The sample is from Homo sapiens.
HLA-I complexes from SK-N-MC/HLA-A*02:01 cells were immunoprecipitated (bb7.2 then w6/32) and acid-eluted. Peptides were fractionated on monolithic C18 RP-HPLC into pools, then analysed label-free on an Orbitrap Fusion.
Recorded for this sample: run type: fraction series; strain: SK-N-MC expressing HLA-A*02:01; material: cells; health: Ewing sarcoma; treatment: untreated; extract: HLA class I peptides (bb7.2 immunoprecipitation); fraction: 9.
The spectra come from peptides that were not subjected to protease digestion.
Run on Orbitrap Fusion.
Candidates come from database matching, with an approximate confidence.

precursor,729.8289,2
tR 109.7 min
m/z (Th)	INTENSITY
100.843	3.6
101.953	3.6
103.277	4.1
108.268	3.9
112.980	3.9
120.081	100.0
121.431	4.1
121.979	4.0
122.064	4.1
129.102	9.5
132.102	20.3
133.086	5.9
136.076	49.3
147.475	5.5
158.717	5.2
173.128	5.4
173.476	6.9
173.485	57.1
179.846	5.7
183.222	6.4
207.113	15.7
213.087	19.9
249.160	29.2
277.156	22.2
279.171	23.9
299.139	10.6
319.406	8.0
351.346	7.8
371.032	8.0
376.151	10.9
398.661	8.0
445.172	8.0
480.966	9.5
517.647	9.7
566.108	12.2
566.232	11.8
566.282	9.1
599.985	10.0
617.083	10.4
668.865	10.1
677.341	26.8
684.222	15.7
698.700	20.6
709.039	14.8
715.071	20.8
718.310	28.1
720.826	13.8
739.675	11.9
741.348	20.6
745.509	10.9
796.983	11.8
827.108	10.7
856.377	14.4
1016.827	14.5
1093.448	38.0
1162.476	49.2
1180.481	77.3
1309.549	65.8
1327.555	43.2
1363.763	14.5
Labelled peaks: 132.102: y_1 +L, 279.171: y_2 +F, 741.348: y_6, 856.377: y_7 +D, 277.156: b_2 +YL, 718.310: b_5 +YYD, 1093.448: b_8 +PDY, 1180.481: b_9 +S, 1327.555: b_10 +F, 1162.476: b_9-H2O, 1309.549: b_10-H2O, 249.160: a_2, 720.826: p-H2O++, 213.087: int(DP), 376.151: int(YDP), 120.081: immonium F, 136.076: immonium Y
Potential peptides:
#1 YLYYDPDYSFL - very high
Mass error: +2.8 ppm; Bonds covered: 6 of 10; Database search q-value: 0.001; Taxon: Homo sapiens; Measured neutral mass: 1457.643 Da